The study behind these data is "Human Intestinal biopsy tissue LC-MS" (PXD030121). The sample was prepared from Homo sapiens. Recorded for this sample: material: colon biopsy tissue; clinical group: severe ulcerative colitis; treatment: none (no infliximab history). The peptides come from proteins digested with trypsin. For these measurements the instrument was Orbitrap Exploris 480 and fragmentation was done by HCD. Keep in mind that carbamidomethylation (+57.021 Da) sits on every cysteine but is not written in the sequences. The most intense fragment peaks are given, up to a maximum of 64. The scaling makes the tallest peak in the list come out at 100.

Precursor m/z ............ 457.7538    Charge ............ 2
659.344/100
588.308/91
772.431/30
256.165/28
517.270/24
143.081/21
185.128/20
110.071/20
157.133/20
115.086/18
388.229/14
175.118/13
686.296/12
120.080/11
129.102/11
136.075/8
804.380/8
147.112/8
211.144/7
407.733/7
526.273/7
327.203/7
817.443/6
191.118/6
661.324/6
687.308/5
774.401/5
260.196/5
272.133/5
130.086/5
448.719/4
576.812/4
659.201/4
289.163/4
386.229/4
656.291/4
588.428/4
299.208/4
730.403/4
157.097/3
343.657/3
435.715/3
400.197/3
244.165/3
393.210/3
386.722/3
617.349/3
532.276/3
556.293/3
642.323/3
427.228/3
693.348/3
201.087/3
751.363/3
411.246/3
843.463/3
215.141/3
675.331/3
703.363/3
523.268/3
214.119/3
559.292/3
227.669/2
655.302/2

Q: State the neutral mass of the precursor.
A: 913.493 Da, which is the difference m/z − 1.00728 multiplied by 2.

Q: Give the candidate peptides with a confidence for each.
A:
1) AALAAEVNR, 99%

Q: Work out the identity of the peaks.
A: 115.086 -> a2; 143.081 -> b2; 157.133 -> int AL-28; 175.118 -> y1; 185.128 -> int AL; 201.087 -> int AE; 214.119 -> int VN; 256.165 -> b3; 272.133 -> y2-17; 289.163 -> y2; 299.208 -> a4; 327.203 -> b4; 386.722 -> y7^2; 388.229 -> y3; 517.270 -> y4; 588.308 -> y5; 642.323 -> y6-17; 659.344 -> y6; 772.431 -> y7; 843.463 -> y8

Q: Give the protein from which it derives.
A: Desmin (DES, P17661), residues 134 to 142.

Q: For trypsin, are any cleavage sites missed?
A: No.

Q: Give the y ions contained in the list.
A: y1, y2, y3, y4, y5, y6, y7 and y8.